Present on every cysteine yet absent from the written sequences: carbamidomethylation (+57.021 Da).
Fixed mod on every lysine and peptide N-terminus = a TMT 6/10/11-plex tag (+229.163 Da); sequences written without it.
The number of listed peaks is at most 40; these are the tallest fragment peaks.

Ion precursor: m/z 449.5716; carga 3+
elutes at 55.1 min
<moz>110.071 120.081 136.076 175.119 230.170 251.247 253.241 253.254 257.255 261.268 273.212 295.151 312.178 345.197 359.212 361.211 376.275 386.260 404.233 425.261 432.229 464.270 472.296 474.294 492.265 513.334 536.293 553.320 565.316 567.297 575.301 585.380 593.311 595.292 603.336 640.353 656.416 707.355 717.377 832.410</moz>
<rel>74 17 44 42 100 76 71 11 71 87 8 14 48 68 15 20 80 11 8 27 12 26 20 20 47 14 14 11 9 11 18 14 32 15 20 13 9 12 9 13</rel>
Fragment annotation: 230.170 whole tag; 110.071 Imm-H; 345.197 b1; 312.178 y2; 492.265 b2; 175.119 y1; 593.311 b3; 425.261 y3; 464.270 a2; 575.301 b3-H2O; 120.081 Imm-F; 536.293 y4-NH3; 295.151 y2-NH3; 640.353 y5; 707.355 b4; 553.320 y4; 565.316 a3
Top hit: DFTNSQLHR - very high, 99%
Mods: only the fixed ones | Molecular formula: C55[13C]4H92N17[15N]O18 | Error: -0.9 ppm | Bond coverage: 8 of 8 | Protein's organism: Mytilus galloprovincialis | Stretches of unproven order: none

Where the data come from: The sample analysed here came from Mytilus galloprovincialis. Experimental condition: run type: fraction series; material: gills; mixed conditions: control, solvent control (acetone) and TDCPP 10 µg/L at 7 and 28 days; extract: high pH reversed-phase peptide fraction; fraction: fraction 4. The proteins had been digested by trypsin. The mass spectrometer used for acquisition was LTQ Orbitrap Elite.